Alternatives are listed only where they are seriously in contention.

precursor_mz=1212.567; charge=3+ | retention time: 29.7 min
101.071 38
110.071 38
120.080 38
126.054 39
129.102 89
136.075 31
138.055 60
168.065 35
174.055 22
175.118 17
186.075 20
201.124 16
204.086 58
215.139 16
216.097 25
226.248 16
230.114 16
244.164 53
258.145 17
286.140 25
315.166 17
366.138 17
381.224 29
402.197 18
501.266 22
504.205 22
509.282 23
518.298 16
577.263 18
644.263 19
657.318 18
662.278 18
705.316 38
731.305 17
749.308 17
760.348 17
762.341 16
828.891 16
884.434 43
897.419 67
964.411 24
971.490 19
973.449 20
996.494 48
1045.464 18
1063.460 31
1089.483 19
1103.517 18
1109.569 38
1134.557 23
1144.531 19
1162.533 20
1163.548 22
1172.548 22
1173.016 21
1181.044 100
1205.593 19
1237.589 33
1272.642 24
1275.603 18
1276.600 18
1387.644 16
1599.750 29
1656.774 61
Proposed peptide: DGLW[Dioxidation]SASSQVVLPSSSAFQGPDDYLVC[Carbamidomethyl]EVQHPK [high]
Cleavages seen: 18 of 32 | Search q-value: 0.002 | Precursor neutral mass: 3634.679 Da | Residues the ladder does not order: D1-L3, S5-A6, S8-Q9, P13-Q19, P21-D22, C27-V29, P32-K33
Interpreted peaks: 101.071 [immonium Q]; 110.071 [immonium H]; 120.080 [immonium F]; 129.102 [y(1)-H2O]; 136.075 [immonium Y]; 216.097 [internal SQ]; 244.164 [y(2)]; 258.145 [a(3)]; 286.140 [b(3)]; 315.166 [internal SQV]; 381.224 [y(3)]; 402.197 [internal SSQV]; 504.205 [b(4)]; 509.282 [y(4)]; 577.263 [internal PSSSAF]; 644.263 [b(6)-H2O]; 662.278 [b(6)]; 731.305 [b(7)-H2O]; 749.308 [b(7)]; 828.891 [y(14)++]; 897.419 [y(7)]; 964.411 [b(9)]; 996.494 [y(8)]; 1045.464 [b(10)-H2O]; 1063.460 [b(10)]; 1109.569 [y(9)]; 1144.531 [b(11)-H2O]; 1162.533 [b(11)]; 1172.548 [y(21)-NH3++]; 1181.044 [y(21)++]; 1237.589 [y(22)++]; 1272.642 [y(10)]; 1275.603 [b(12)]; 1276.600 [b(12) M+1]; 1387.644 [y(11)]; 1599.750 [y(13)]; 1656.774 [y(14)]

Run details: Proteins were subjected to digestion with trypsin. Instrument: Orbitrap Exploris 480.